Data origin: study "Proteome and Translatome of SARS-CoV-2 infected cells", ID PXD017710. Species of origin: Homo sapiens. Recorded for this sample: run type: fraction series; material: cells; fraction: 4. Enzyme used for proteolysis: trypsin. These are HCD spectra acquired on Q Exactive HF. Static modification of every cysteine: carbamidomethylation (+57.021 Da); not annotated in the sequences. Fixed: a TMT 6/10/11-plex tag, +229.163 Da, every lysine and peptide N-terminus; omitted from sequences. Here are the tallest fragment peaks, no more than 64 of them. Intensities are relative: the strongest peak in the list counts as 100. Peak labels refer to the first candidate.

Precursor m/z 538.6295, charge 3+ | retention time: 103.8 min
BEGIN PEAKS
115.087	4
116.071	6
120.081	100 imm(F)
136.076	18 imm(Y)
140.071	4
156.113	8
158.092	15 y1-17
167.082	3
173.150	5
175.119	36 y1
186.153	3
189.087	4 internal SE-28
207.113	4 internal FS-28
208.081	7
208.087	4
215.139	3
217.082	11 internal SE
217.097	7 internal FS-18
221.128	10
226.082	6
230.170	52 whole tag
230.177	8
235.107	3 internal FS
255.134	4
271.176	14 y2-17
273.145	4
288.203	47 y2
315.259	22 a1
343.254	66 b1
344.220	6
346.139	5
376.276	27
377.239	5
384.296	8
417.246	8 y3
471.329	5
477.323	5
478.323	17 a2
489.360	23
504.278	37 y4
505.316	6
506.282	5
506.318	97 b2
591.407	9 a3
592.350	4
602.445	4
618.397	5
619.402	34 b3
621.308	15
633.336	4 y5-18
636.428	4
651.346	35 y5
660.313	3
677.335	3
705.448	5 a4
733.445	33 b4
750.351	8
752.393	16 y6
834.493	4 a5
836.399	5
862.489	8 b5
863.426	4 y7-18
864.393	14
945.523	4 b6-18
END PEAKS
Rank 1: LYLNETFSELR
Est. probability: 99%
Elemental formula: C71[13C]4H117N16[15N]O22
Calculated monoisotopic mass: 1612.8664 Da
Error: +0.2 ppm
Bond coverage: 10 of 10
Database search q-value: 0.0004
Organism: Homo sapiens
Order not fixed by the main ion series: none